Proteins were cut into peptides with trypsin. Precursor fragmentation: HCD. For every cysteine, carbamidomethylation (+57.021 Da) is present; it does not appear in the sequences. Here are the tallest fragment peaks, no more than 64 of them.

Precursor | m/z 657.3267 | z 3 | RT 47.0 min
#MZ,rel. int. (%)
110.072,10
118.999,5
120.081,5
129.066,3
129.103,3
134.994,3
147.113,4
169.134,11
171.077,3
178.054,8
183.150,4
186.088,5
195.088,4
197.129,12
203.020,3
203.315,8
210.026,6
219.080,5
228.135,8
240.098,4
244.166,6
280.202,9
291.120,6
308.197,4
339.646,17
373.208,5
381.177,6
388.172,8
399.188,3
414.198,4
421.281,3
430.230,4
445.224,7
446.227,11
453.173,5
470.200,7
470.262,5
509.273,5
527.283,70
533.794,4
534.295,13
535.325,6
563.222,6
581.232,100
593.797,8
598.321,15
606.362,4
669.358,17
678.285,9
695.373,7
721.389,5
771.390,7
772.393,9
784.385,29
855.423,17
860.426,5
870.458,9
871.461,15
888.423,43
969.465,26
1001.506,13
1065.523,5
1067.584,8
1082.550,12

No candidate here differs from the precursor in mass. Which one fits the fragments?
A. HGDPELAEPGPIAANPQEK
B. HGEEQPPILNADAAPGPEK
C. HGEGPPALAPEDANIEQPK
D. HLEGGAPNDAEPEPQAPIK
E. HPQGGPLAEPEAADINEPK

HGEEQPPILNADAAPGPEK, choice B. Matching b and y ions: 3 for A, 21 for B, 3 for C, 2 for D and 3 for E.

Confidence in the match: secure, 99%
Assignments: 581.232: b(5), 527.283: y(5), 888.423: b(8), 784.385: y(8), 969.465: y(10), 339.646: b(6)^2, 669.358: y(7), 855.423: y(9), 598.321: y(6), 1001.506: b(9), 1082.550: y(11), 110.072: H immonium, 678.285: b(6), 388.172: b(7)^2, 593.797: b(11)^2, 228.135: internal-LN, 695.373: y(14)^2, 563.222: b(5)-H2O, 381.177: internal-PGPE, 291.120: b(5)^2, 535.325: internal-PPILN, 509.273: y(5)-H2O, 373.208: y(3), 860.426: a(8), 453.173: b(4), 186.088: internal-NA, 1065.523: y(11)-NH3, 308.197: internal-PPI, 147.113: y(1), 430.230: y(4), 606.362: internal-PPILNA, 195.088: b(2), 414.198: internal-LNAD, 129.103: y(1)-H2O, 421.281: internal-PPIL